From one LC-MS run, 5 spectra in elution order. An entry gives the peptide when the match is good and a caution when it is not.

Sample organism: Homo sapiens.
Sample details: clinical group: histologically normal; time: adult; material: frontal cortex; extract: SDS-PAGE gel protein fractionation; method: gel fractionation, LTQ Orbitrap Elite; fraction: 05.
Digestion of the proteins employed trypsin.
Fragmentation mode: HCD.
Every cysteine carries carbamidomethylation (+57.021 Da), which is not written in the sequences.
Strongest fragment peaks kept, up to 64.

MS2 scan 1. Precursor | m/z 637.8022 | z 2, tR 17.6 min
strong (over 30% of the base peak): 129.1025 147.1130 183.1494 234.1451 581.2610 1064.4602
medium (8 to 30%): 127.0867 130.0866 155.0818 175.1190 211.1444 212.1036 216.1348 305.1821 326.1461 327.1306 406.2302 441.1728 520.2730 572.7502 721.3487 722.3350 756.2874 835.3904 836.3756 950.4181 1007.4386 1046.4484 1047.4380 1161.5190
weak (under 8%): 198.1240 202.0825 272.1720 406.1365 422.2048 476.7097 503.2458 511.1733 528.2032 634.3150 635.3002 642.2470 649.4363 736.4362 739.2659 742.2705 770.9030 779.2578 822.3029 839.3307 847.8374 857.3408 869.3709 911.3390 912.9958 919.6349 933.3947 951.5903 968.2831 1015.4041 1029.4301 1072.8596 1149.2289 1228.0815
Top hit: LPGGNNSN[+0.9840]NTASK, weak; else LPGGNN[+0.9840]SNNTASK, very weak; else LPGGN[+0.9840]NSNNTASK, very weak
The site of the modification is ambiguous.
Annotation (best match): 127.09 is int(PG-CO), 129.10 is y1-H2O, 130.09 is y1-NH3, 147.11 is y1, 155.08 is int(PG), 183.15 is a2, 202.08 is int(NS), 211.14 is b2, 212.10 is int(PGG), 216.13 is y2-H2O, 234.15 is y2, 305.18 is y3, 326.15 is int(PGGN), 406.23 is y4, 422.20 is b5-NH3, 503.25 is y5-NH3, 520.27 is y5, 572.75 is y12-NH3²⁺, 581.26 is y12²⁺, 635.30 is y6, 722.34 is y7, 836.38 is y8, 869.37 is b9, 933.39 is y9-NH3, 950.42 is y9, 1007.44 is y10, 1046.45 is y11-H2O, 1047.44 is y11-NH3, 1064.46 is y11, 1161.52 is y12

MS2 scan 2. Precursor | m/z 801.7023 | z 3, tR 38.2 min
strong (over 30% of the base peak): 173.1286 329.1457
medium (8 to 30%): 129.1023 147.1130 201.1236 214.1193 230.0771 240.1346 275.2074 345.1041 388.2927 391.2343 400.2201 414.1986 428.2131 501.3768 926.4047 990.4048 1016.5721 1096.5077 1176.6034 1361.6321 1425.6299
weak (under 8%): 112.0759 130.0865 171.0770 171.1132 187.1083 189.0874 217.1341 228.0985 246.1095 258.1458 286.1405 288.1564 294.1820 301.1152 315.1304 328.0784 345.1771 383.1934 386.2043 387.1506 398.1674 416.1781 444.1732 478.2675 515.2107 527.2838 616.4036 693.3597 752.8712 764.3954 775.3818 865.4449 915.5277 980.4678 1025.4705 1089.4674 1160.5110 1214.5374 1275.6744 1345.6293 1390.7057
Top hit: SISGTSTSEKPNSM[+15.9949]DTANTSPFK, very strong
Molecular formula: C98H159N27O41S
Calculated mass: 2402.0907 Da
Annotation: 129.10 is y1-H2O, 130.09 is y1-NH3, 147.11 is y1, 173.13 is a2, 201.12 is b2, 228.10 is int(SGT-H2O), 240.13 is int(ISG-H2O), 246.11 is int(SGT), 258.15 is int(ISG), 286.14 is int(TSP), 288.16 is b3, 294.18 is y2, 345.18 is b4, 391.23 is y3, 428.21 is b5-H2O, 478.27 is y4, 693.36 is y6, 764.40 is y7, 865.44 is y8, 980.47 is y9, 1214.54 is y11, 1361.63 is y13-CH4SO, 1425.63 is y13

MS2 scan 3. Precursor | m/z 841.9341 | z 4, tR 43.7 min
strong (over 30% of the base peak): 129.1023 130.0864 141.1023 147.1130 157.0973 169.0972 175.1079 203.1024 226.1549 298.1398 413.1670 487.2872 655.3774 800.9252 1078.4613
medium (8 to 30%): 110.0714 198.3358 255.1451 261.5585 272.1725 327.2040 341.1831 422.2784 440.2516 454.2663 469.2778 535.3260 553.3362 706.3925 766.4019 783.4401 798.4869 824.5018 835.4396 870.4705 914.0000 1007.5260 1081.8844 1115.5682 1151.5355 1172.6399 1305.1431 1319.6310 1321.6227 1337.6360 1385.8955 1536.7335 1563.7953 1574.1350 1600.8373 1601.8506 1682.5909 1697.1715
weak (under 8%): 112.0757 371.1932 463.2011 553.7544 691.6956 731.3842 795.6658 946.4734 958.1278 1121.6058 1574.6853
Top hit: TTPAEN[+0.9840]GVNHTTTLTPKPPSQALHSQPAPGSVK, moderate; else TTPAENGVN[+0.9840]HTTTLTPKPPSQALHSQPAPGSVK, very weak
The site of the modification is ambiguous.
Annotation (best match): 110.07 is imm. H, 129.10 is y1-H2O, 130.09 is y1-NH3, 141.10 is int(PA-CO), 147.11 is y1, 157.10 is int(GV), 169.10 is int(PA), 175.11 is a2, 203.10 is b2, 226.15 is int(PK), 298.14 is int(PAE), 327.20 is int(TPK), 341.18 is int(PGSV), 371.19 is b4, 413.17 is int(PAEN[+0.9840]), 469.28 is y5-H2O, 487.29 is y5, 655.38 is y7, 766.40 is y8-NH3, 783.44 is y8, 800.93 is y16²⁺, 870.47 is y9, 1007.53 is y10, 1121.61 is y22²⁺, 1600.84 is y16, 1601.85 is y16+i

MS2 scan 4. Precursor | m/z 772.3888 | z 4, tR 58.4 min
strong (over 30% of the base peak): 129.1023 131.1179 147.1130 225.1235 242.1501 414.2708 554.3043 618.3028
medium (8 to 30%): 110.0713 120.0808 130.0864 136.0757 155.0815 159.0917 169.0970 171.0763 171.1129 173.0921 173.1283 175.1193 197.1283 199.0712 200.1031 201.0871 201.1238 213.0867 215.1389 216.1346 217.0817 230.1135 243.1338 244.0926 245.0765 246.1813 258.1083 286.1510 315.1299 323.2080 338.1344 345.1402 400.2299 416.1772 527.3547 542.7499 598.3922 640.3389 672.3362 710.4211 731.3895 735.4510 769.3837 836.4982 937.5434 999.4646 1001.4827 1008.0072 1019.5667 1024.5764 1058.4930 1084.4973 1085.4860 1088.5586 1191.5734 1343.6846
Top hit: LQTDQAEASKPTWGTQGDFSTTHALPAVK selected as M+1, strong
Molecular formula: C135H209N37O46
Calculated mass: 3084.5152 Da
Annotation: 110.07 is imm. H, 120.08 is imm. F, 129.10 is y1-H2O, 130.09 is y1-NH3, 147.11 is y1, 159.09 is imm. W, 225.12 is b2-NH3, 242.15 is b2, 246.18 is y2, 315.13 is int(DQA), 345.14 is int(QTD), 414.27 is y4, 416.18 is int(TDQA), 527.35 is y5, 598.39 is y6, 735.45 is y7, 836.50 is y8, 937.54 is y9, 1024.58 is y10, 1343.68 is y13

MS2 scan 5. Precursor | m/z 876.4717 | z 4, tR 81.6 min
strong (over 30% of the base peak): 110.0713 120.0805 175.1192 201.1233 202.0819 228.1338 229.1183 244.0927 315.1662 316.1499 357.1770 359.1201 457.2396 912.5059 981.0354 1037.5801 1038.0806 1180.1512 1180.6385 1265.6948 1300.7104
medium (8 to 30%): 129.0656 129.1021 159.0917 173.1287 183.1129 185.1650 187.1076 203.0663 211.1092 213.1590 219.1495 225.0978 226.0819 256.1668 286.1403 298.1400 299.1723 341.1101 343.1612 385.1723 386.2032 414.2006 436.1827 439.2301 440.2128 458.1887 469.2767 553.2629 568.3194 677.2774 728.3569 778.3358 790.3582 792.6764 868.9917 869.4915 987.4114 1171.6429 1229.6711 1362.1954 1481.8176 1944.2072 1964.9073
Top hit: LN[+0.9840]SSSVSNLAAVGDLLHSSQASLTAALGLRPAPAGR, moderate; else LNSSSVSN[+0.9840]LAAVGDLLHSSQASLTAALGLRPAPAGR, very weak
The site of the modification is ambiguous.
Annotation (best match): 110.07 is imm. H, 175.12 is y1, 201.12 is a2, 211.11 is b2-H2O, 228.13 is int(AVG), 229.12 is b2, 256.17 is int(LAA), 286.14 is int(GDL), 298.14 is b3-H2O, 299.17 is int(NLA), 315.17 is int(SNL), 316.15 is b3, 343.16 is int(AVGD), 385.17 is b4-H2O, 386.20 is int(SNLA), 568.32 is y6, 790.36 is b8, 868.99 is y18²⁺, 869.49 is y18²⁺+i, 912.51 is y19²⁺, 981.04 is y20²⁺, 1037.58 is y21²⁺, 1038.08 is y21²⁺+i, 1180.15 is y24²⁺, 1229.67 is y25²⁺, 1300.71 is y27²⁺